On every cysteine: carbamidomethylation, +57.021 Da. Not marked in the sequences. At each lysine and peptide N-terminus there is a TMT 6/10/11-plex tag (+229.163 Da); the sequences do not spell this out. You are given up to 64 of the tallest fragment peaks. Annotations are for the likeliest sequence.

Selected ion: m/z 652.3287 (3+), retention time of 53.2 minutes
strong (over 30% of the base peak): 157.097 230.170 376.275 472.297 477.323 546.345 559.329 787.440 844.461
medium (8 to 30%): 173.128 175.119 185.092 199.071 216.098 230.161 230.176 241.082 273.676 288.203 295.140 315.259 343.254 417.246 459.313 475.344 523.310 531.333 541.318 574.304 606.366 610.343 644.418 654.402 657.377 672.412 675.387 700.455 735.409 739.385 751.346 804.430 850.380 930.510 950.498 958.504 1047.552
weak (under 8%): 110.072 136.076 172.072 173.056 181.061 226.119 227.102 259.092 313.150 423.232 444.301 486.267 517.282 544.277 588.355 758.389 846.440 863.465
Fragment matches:
230.170: whole tag
315.259: a1
343.254: b1
376.275: y1
444.301: a2
459.313: y2-CH4SO
472.297: b2
523.310: y2
531.333: a3
541.318: b3-H2O
546.345: y3-CH4SO
559.329: b3
610.343: y3
644.418: a4
654.402: b4-H2O
672.412: b4
675.387: y4-CH4SO
739.385: y4
787.440: b5
804.430: y5-CH4SO
844.461: b6
930.510: a7
958.504: b7
Best match: LESIDGNEEESM[Oxidation]K (prob. 99%)
PTMs: oxidation on M12
Elemental formula: C75[13C]8H137N17[15N]2O32S
Calculated mass: 1953.9607 Da
Bond coverage: 11 of 12
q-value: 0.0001
Source protein: Gem-associated protein 5 (GEMIN5, Q8TEQ6)
Protein positions: 755-767
Species: Homo sapiens
Observed mass: 1953.964 Da
Order not fixed by the main ion series: none

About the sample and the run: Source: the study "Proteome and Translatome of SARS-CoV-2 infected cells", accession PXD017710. This sample is of Homo sapiens origin. Sample conditions: run type: fraction series; material: cells; fraction: 1. Enzymatic digestion was performed using trypsin. The fragmentation method was HCD, and the measurements were made on Q Exactive HF.